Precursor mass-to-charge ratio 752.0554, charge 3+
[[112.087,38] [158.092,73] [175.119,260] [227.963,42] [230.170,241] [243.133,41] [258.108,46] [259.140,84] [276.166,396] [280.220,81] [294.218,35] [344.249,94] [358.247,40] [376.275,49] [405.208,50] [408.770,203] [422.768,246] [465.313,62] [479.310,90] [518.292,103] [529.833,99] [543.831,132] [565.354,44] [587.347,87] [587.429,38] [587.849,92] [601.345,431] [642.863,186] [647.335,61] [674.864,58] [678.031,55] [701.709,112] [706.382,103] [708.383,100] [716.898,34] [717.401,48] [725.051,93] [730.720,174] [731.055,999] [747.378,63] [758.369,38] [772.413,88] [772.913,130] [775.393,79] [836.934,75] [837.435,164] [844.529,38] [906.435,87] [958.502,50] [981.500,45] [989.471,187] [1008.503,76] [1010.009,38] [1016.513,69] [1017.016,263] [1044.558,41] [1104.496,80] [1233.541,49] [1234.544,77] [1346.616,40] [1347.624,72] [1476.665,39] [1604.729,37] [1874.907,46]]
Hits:
1) [TMT6plex]-K[TMT6plex]QELEDM[Oxidation]MQELETR (confident, 99%)
PTMs: a TMT 6/10/11-plex tag on the N-terminus, a TMT 6/10/11-plex tag on K1 and oxidation on M7 | Calculated mass: 2253.1387 Da | Explained intensity: 44% | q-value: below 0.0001 | Measured neutral mass: 2253.144 Da | Order not shown by the fragments: none
Ions assigned:
imm(R-NH3) 112.087
y1-NH3 158.092
y1 175.119
intact tag 230.170
y2-NH3 259.140
y2 276.166
b1^2 294.218
b2^2 358.247
y3 405.208
b3^2 422.768
b4^2 479.310
y4 518.292
b5^2 543.831
b1 587.429
b6^2 601.345
y5 647.335
b7^2 674.864
parent-CH4SO^3 730.720
y6-NH3 758.369
y6 775.393
b3 844.529
y7 906.435
y8-CH4SO 989.471
y9-CH4SO 1104.496
y10-CH4SO 1233.541
y11-CH4SO 1346.616

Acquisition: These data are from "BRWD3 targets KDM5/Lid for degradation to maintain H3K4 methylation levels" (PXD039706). The analysed material came from Drosophila melanogaster. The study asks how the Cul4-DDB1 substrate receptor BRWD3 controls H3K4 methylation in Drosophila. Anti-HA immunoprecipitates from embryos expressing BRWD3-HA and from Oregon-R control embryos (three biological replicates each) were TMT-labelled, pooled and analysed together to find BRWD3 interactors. Experimental condition: material: embryos; time: 18-24 h after egg laying; extract: anti-HA immunoprecipitation; mixed conditions: BRWD3-HA IP and Oregon-R control IP, 3 replicates each. Protease used: trypsin. Spectra were recorded on Orbitrap Fusion using HCD fragmentation.